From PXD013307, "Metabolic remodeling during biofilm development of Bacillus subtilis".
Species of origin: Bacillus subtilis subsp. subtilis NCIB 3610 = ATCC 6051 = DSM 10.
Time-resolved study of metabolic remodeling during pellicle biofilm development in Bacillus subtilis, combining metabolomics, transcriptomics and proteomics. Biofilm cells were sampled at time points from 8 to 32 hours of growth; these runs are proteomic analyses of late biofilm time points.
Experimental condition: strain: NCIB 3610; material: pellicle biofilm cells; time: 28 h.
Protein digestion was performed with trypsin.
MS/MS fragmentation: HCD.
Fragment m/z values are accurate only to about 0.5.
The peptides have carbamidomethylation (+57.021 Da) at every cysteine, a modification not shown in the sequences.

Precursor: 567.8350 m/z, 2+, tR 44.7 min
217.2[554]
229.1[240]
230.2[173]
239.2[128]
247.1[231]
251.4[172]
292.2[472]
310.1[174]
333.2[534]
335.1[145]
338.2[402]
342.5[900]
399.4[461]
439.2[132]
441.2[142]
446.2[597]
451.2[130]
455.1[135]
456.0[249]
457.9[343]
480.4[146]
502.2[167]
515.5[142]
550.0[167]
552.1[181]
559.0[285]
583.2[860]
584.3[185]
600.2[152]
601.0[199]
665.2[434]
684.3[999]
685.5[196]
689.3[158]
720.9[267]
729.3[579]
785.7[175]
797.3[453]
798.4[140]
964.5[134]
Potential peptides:
1. [Gln->pyro-Glu]-QLILTHISAR [0.99]
Mods: cyclisation to pyroglutamate on the N-terminus
Theoretical neutral mass: 1133.6557 Da
Precursor mass error: -0.2 ppm
Share of listed intensity explained: 62%
Bonds covered: 6 of 9
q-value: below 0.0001
Protein: Ribonuclease Z (rnz, P54548)
Protein positions: 264-273
Observed mass: 1133.655 Da
Residues whose order the peaks leave open: Q1-L2, S8-R10
Marked peaks:
y2-NH3: 229.1
y5(2+): 292.2
a3: 310.1
y3: 333.2
b3: 338.2
y6(2+): 342.5
y7(2+): 399.4
y4: 446.2
b4: 451.2
y8(2+): 456.0
b5: 552.1
p-H2O(2+): 559.0
y5: 583.2
y5+i: 584.3
y6: 684.3
y6+i: 685.5
b6: 689.3
y7: 797.3
y7+i: 798.4